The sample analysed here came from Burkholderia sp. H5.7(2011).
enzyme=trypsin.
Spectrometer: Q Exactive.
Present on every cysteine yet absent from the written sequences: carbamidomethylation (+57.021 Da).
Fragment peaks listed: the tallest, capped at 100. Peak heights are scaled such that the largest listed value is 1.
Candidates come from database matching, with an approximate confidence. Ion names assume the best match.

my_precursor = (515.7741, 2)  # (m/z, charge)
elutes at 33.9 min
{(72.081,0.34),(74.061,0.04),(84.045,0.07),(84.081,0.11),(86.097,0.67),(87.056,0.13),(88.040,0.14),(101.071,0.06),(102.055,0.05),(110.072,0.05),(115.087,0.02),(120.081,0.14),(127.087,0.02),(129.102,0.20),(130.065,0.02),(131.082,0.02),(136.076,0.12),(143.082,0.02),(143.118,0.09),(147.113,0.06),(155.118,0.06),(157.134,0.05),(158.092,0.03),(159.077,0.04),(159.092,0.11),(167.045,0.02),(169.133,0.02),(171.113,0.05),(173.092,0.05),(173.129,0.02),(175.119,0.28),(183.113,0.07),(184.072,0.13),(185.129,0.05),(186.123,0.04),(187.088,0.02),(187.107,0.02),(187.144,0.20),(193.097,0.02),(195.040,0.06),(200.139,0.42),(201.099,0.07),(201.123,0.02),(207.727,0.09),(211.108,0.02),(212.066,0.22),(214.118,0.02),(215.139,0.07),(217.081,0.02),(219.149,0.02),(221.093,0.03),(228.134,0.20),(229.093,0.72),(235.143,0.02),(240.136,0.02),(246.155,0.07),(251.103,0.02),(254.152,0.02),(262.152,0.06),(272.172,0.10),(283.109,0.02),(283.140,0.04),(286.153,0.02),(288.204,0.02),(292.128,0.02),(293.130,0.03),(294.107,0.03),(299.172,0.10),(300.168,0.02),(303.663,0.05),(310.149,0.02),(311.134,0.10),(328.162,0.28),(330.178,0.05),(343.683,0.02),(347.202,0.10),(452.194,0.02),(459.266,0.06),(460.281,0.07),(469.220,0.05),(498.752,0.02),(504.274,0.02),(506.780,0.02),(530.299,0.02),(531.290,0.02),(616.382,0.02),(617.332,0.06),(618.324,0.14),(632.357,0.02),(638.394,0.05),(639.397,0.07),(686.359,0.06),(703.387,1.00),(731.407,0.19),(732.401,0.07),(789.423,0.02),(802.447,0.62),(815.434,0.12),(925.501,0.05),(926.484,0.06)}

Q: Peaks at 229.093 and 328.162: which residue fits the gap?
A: With a residue mass of 99.068, valine (V) matches the gap of 99.069.

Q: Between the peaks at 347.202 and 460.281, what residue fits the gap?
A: Difference 113.079, in line with leucine or isoleucine (L/I) (residue mass 113.084).

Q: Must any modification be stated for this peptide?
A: Nope.

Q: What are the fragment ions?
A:
175.119: y(1)
246.155: y(2)
347.202: y(3)
460.281: y(4)
703.387: y(6)
802.447: y(7)
229.093: b(2)
328.162: b(3)
158.092: y(1)-NH3
330.178: y(3)-NH3
686.359: y(6)-NH3
343.683: y(6)-NH3++
212.066: b(2)-NH3
310.149: b(3)-H2O
311.134: b(3)-NH3
87.056: a(1)
201.099: a(2)
300.168: a(3)
143.118: int. GI-CO
171.113: int. GI
173.092: int. TA
186.123: int. NV-CO
187.144: int. IT-CO
214.118: int. NV
215.139: int. IT
286.153: int. VW
72.081: imm(V)
74.061: imm(T)
86.097: imm(L/I)
159.092: imm(W)

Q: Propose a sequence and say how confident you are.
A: NNVWGITAR
P(correct): 99%

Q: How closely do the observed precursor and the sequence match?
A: That is an error of -1.9 ppm, since the calculated m/z is 515.7751.

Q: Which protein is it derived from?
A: PIN domain-containing protein (VL15_16480, A0A0J5WVP4, Burkholderia cepacia), residues 382 to 390; number of other genes with the same peptide: 21.